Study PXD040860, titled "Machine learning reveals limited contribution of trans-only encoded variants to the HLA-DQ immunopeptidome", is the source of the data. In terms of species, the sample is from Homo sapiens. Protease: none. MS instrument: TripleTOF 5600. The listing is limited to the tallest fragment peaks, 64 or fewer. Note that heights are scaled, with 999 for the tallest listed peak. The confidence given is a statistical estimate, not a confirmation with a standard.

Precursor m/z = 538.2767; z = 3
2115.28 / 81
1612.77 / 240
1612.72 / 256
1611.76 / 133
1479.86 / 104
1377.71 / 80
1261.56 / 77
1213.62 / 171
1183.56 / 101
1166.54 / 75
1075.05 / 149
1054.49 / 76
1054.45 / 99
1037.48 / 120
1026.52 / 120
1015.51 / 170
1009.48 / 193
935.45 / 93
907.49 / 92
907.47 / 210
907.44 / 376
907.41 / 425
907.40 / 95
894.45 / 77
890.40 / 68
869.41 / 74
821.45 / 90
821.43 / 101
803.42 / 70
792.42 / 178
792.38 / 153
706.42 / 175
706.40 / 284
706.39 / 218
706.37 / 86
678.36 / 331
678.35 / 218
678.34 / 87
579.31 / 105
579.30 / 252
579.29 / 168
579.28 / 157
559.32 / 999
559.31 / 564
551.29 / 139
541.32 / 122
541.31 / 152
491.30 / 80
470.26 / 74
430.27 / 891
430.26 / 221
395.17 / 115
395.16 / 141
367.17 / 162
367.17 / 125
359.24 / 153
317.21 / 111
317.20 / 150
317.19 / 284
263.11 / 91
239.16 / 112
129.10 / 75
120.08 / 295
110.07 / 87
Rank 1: GEAHLAVNDFELARA, probability 99%
Bond coverage: 8 of 14
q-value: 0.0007
From protein: Peptidyl-prolyl cis-trans isomerase FKBP4 (FKBP4, Q02790)
Organism: Homo sapiens
Observed mass: 1611.808 Da
Labelled peaks: 110.07 -> imm(H) | 120.08 -> imm(F) | 317.19 -> y3 | 367.17 -> a4 | 395.17 -> b4 | 430.27 -> y4 | 541.31 -> y5-H2O | 559.32 -> y5 | 579.29 -> b6 | 678.36 -> b7 | 706.39 -> y6 | 792.42 -> b8 | 803.42 -> y7-H2O | 821.43 -> y7 | 890.40 -> b9-NH3 | 907.41 -> b9 | 935.45 -> y8 | 1026.52 -> a10 | 1037.48 -> b10-NH3 | 1054.49 -> b10 | 1166.54 -> b11-NH3 | 1183.56 -> b11